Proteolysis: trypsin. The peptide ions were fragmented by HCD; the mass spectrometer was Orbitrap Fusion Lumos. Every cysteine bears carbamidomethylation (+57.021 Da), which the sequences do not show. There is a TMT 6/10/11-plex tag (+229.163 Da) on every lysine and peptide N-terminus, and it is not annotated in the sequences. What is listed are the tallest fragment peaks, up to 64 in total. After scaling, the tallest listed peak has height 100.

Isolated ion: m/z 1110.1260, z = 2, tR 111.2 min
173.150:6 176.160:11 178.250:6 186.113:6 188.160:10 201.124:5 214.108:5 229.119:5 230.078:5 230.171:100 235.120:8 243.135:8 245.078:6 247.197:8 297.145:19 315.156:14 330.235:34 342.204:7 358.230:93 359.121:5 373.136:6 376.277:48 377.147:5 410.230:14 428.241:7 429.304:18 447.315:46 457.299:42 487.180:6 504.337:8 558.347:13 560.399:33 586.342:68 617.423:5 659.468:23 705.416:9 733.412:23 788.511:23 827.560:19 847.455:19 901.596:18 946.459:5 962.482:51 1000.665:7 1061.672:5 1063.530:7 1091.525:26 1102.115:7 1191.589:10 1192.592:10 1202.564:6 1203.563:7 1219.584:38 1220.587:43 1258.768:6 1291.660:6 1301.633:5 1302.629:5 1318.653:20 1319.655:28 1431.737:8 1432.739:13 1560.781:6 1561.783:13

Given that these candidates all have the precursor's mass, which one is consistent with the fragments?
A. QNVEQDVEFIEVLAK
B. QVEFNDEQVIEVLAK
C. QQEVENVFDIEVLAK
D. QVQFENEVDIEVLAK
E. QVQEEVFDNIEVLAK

Best fit: B

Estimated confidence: near certain, 99%
Matched peaks:
  201.12 internal-VE-CO
  229.12 internal-VE
  230.08 internal-ND
  230.17 intact tag
  243.14 internal-IE
  245.08 internal-DE
  330.24 a1
  342.20 internal-VIE
  358.23 b1
  359.12 internal-NDE
  373.14 internal-DEQ
  376.28 y1
  377.15 internal-FND
  429.30 a2
  447.32 y2
  457.30 b2
  487.18 internal-NDEQ
  558.35 a3
  560.40 y3
  586.34 b3
  659.47 y4
  705.42 a4
  733.41 b4
  788.51 y5
  847.46 b5
  901.60 y6
  962.48 b6
  1000.67 y7
  1063.53 a7
  1091.53 b7
  1191.59 a8
  1192.59 a8 isotope
  1202.56 b8-NH3
  1203.56 b8-NH3 isotope
  1219.58 b8
  1220.59 b8 isotope
  1301.63 b9-NH3
  1302.63 b9-NH3 isotope
  1318.65 b9
  1319.66 b9 isotope
  1431.74 b10
  1432.74 b10 isotope
  1560.78 b11